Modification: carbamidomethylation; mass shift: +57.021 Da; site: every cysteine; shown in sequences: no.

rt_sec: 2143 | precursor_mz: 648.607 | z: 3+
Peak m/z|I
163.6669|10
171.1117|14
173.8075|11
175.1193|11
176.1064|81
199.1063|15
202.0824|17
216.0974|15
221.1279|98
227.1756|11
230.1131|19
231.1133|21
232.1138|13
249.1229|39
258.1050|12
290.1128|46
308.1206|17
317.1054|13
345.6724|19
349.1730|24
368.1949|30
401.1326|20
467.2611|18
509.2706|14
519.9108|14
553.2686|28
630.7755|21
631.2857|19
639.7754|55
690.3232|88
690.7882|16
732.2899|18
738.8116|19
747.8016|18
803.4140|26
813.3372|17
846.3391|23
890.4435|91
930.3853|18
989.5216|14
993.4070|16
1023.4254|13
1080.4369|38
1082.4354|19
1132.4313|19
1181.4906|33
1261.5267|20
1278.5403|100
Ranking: {"FTNSDTPTSFNHMDSDK": "almost certain"}
Molecular formula: C81H118N22O32S
Calculated mass: 1942.8003 Da
Explained intensity: 45%
Bonds covered: 9 of 16
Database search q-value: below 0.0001
Taxon: Homo sapiens
Observed mass: 1942.799 Da
Assignments: 171.1117 internal TP-CO | 199.1063 internal TP | 202.0824 internal NS | 216.0974 internal TN | 221.1279 a2 | 231.1133 b2-H2O | 249.1229 b2 | 349.1730 y3 | 630.7755 y11-H2O++ | 639.7754 y11++ | 732.2899 y6 | 738.8116 y13-H2O++ | 747.8016 y13++ | 846.3391 y7 | 993.4070 y8 | 1080.4369 y9 | 1181.4906 y10 | 1261.5267 y11-NH3 | 1278.5403 y11

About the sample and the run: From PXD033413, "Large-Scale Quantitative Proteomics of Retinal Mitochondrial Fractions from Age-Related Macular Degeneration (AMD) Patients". The sample analysed here came from Homo sapiens. Label-free quantitative proteomics of organelle (mitochondria)-enriched fractions of retinal pigment epithelium from human donor eyes, comparing donors without AMD (Minnesota Grading System stage 1) with donors with early AMD (stage 2). The aim is to find dysregulation of the RPE mitochondrial proteome during the transition from healthy aging to early AMD. Proteins were proteolysed with trypsin. Spectra from Orbitrap Fusion Lumos.